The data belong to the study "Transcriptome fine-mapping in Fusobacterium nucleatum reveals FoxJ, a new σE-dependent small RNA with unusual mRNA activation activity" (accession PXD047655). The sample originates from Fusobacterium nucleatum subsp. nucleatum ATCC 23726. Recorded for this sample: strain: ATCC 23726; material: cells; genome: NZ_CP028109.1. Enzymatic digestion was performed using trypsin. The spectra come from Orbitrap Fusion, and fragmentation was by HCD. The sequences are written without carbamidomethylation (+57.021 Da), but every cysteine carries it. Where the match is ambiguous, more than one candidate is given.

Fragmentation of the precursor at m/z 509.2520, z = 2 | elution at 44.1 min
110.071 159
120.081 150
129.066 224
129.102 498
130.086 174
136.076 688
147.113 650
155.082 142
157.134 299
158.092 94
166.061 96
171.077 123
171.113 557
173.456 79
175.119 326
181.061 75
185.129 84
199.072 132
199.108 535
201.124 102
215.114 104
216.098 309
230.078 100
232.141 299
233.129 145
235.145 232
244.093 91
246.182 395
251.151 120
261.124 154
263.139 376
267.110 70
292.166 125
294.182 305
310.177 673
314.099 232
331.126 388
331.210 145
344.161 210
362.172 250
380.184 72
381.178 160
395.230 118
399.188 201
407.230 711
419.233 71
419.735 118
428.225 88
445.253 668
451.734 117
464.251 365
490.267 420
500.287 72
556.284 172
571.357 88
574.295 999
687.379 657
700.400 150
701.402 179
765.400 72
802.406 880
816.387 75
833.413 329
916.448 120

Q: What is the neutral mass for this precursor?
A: It is 1016.489 Da, since (m/z − 1.00728) × 2 gives that value.

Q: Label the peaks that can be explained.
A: y1-NH3 158.092; y1 175.119; b2-NH3 199.072; y2-NH3 215.114; b2 216.098; y2 232.141; b3-NH3 314.099; b3 331.126; y3 331.210; y4-NH3 428.225; y4 445.253; y5-H2O 556.284; y5 574.295; y6 687.379; y7 802.406; y8 916.448

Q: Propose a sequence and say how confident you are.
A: TNDLENVGR, 0.99

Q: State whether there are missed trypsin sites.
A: Missed cleavages: none.

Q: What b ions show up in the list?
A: b2 and b3.

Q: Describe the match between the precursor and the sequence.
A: Calculated m/z 509.2516 implies an error of +0.7 ppm.